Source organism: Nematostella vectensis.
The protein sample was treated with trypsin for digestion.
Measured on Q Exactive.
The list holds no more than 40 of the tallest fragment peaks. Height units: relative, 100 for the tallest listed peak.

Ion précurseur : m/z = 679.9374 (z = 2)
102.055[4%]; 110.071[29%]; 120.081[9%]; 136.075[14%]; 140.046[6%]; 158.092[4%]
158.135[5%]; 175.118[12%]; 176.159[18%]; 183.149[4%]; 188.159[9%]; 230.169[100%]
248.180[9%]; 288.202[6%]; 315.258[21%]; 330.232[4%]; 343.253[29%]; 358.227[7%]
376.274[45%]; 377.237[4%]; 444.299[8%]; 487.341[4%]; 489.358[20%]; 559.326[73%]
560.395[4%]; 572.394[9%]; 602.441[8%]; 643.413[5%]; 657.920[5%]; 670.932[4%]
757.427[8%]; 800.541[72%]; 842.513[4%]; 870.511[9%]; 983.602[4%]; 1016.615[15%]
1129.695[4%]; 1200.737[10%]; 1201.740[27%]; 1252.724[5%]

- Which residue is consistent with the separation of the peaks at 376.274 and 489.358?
  They sit 113.084 apart, and that matches leucine or isoleucine (L/I) (residue mass 113.084).

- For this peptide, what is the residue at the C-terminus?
  K, that is, lysine.

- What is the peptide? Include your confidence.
  [+229.1629]-ITDPTIIK[+229.1629] 99%

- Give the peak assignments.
  230.169 is intact tag, 559.326 is b3, 800.541 is y5, 376.274 is y1, 343.253 is b1, 315.258 is a1, 489.358 is y2, 1016.615 is y7, 870.511 is b6, 444.299 is b2, 602.441 is y3, 757.427 is b5, 842.513 is a6, 983.602 is b7, 670.932 is parent-H2O++

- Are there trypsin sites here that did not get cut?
  Zero.

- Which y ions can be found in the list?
  y1, y2, y3, y5 and y7.

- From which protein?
  Uncharacterized protein (NEMVEDRAFT_v1g216737, A7SSF6), residues 551 to 558 (other genes whose proteins hold it: 1).

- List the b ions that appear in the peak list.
  b1, b2, b3, b5, b6 and b7.